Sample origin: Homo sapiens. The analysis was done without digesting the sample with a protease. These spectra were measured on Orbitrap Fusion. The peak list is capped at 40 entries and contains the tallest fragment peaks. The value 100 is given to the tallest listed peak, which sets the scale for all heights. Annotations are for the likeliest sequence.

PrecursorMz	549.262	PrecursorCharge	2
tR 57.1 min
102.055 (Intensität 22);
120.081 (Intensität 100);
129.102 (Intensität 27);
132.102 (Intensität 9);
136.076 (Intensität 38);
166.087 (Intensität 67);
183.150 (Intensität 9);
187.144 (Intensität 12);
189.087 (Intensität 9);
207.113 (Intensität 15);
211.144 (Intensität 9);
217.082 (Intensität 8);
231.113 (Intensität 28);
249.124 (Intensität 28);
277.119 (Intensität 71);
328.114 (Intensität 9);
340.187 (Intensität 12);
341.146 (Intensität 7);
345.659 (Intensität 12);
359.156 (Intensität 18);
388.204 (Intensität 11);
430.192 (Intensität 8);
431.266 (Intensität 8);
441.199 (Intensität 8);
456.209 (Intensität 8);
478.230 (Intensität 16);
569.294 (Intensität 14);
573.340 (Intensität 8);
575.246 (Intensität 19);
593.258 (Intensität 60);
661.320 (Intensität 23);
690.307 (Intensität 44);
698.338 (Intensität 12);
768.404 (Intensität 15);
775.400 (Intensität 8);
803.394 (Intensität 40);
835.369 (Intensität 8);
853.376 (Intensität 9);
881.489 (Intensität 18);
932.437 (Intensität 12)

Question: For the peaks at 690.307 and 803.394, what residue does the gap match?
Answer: Spacing 113.087 -> leucine or isoleucine (L/I), residue mass 113.084.

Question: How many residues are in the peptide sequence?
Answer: 9 residues long.

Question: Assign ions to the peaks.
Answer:
166.09,y1
478.23,b4
593.26,b5
690.31,b6
345.66,b6^2+
803.39,b7
932.44,b8
277.12,y2-H2O
575.25,b5-H2O
207.11,a2
775.40,a7
183.15,int. PL-CO
211.14,int. PL
328.11,int. DDP
340.19,int. PLE
359.16,int. KDD
430.19,int. AKDD
441.20,int. DDPL
456.21,int. KDDP
102.06,immonium E
120.08,immonium F
136.08,immonium Y

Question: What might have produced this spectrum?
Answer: YAKDDPLEF 99%

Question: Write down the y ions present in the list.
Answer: y1.

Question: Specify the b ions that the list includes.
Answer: b4, b5, b6, b7 and b8.